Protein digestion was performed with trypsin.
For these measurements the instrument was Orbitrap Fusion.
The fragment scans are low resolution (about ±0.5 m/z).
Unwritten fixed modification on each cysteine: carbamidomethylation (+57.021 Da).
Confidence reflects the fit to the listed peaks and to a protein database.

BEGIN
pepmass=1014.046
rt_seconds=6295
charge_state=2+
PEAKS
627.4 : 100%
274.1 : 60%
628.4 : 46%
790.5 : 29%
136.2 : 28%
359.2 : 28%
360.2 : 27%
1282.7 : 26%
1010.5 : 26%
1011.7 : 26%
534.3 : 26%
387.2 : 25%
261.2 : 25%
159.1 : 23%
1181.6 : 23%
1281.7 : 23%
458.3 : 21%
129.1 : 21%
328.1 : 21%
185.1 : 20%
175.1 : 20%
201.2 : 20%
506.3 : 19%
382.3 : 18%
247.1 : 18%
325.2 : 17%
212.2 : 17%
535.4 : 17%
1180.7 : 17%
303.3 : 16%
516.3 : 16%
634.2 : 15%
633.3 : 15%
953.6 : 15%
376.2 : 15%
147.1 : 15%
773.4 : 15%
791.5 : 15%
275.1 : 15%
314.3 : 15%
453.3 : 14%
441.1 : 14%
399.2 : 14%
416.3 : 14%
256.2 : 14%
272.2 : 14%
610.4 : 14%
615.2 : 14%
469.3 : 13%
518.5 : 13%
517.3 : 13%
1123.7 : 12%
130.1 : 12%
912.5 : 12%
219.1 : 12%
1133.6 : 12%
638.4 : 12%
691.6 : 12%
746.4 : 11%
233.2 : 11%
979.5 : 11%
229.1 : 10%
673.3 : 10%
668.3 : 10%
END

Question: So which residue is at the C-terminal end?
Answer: Lysine, written K.

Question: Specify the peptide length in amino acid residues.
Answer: The peptide is 19 residues long.

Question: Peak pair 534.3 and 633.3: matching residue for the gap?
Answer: The match is valine (V): gap 99.0, residue mass 99.1.

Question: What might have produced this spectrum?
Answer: TGDIFVITGIGYYPNLGVK - 99%

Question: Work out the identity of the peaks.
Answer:
mz,ion
147.1,y1
303.3,y3
416.3,y4
627.4,y6
790.5,y7
953.6,y8
1010.5,y9
1123.7,y10
1180.7,y11
1281.7,y12
159.1,b2
274.1,b3
387.2,b4
534.3,b5
633.3,b6
746.4,b7
129.1,y1-H2O
229.1,y2-NH3
399.2,y4-NH3
610.4,y6-NH3
773.4,y7-NH3
256.2,b3-H2O
516.3,b5-H2O
615.2,b6-H2O
359.2,a4
506.3,a5
136.2,Imm-Y
628.4,y6 iso1
791.5,y7 iso1

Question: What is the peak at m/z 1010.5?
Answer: m/z 1010.5 corresponds to y9, i.e. the last 9 residues (GYYPNLGVK), charge 1+.

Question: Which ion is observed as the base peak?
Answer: The identity of the m/z 627.4 peak is y6: the last 6 residues (PNLGVK), charge 1+.

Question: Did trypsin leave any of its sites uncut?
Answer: Missed cleavages: none.